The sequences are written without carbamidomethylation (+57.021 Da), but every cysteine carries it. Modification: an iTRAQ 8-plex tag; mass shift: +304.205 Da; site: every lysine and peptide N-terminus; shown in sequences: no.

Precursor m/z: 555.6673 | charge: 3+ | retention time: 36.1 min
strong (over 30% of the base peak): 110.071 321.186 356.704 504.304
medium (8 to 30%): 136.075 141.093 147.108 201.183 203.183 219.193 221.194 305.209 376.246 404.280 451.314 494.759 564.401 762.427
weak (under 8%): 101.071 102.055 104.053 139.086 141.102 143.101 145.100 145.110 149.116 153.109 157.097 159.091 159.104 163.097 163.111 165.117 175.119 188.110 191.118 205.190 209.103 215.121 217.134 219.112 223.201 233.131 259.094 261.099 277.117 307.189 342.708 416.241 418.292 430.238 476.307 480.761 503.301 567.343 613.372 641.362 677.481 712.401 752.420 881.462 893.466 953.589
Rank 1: AQHAFELLK [99%]
Precursor error: -4.2 ppm
Explained intensity: 58%
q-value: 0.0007
Measured neutral mass: 1663.980 Da
Residues whose order the peaks leave open: none
Fragment annotation:
m/z 101.071: Imm-Q
m/z 102.055: Imm-E
m/z 110.071: Imm-H
m/z 191.118: internal AF-CO
m/z 209.103: internal HA
m/z 219.112: internal AF
m/z 277.117: internal FE
m/z 305.209: cleaved tag
m/z 321.186: b(3)^2
m/z 356.704: b(4)^2
m/z 376.246: b(1)
m/z 430.238: b(5)^2
m/z 451.314: y(1)
m/z 476.307: a(2)
m/z 494.759: b(6)^2
m/z 504.304: b(2)
m/z 564.401: y(2)
m/z 613.372: a(3)
m/z 641.362: b(3)
m/z 677.481: y(3)
m/z 712.401: b(4)
m/z 953.589: y(5)

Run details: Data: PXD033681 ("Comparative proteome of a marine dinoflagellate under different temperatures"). The sample under study is from Prorocentrum donghaiense. The study asks how temperature changes the proteome of the marine dinoflagellate Prorocentrum donghaiense. Cultures were acclimated semi-continuously at 19, 22, 25 and 28 °C, and two biological replicates per temperature were combined in one iTRAQ 8-plex set that was fractionated before LC-MS/MS. Experimental condition: material: cells; medium: K medium in filtered seawater (30 psu); itraq mix: 19, 22, 25 and 28 °C, two biological replicates each. Proteolysis: trypsin. The mass spectrometer used was Q Exactive, with HCD as the fragmentation method.